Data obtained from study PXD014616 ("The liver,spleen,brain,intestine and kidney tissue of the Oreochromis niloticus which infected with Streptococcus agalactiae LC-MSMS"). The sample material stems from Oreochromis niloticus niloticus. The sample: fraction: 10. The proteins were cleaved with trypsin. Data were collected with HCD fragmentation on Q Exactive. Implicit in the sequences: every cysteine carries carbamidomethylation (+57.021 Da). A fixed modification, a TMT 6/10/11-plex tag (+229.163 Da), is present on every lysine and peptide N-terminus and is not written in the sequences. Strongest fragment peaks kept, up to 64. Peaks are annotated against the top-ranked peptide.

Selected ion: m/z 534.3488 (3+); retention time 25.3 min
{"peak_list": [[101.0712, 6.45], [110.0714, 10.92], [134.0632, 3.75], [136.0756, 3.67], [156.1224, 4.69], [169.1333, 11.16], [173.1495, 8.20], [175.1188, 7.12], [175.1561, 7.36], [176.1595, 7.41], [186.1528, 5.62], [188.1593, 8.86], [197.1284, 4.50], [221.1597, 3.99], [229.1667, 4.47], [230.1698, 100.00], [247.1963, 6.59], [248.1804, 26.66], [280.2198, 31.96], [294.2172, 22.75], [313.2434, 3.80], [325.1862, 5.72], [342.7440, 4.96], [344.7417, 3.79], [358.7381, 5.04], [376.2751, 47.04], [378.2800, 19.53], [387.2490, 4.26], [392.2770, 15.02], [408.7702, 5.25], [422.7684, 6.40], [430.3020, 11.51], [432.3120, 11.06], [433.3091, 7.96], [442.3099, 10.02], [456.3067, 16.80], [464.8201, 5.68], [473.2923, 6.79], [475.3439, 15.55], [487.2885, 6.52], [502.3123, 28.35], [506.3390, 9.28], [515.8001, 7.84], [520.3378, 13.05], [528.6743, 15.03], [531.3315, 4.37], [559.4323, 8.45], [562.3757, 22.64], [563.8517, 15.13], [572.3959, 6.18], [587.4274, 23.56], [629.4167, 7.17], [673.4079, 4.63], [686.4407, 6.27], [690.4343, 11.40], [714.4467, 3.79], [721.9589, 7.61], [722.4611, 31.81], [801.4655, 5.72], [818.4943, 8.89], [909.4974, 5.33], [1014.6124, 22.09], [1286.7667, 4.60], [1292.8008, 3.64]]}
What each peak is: 376.28 (y1) | 475.34 (y2) | 562.38 (y3) | 690.43 (y4) | 818.49 (y5) | 1014.61 (y7) | 587.43 (b1) | 294.22 (b1++) | 342.74 (b2++) | 392.28 (b3++) | 456.31 (b4++) | 520.34 (b5++) | 563.85 (b6++) | 673.41 (y4-NH3) | 801.47 (y5-NH3) | 559.43 (a1) | 528.67 (parent-NH3+++) | 325.19 (internal PVQ) | 101.07 (Imm-Q) | 230.17 (cleaved tag)
Matches:
  KPVQQSVK, probability 99%
Modifications: only the fixed ones | Formula: C64[13C]12H132N15[15N]3O18 | Theoretical neutral mass: 1600.0281 Da | Mass error: -2.2 ppm | Share of listed intensity explained: 50% | Bonds covered: 7 of 7 | Residues whose order the peaks leave open: none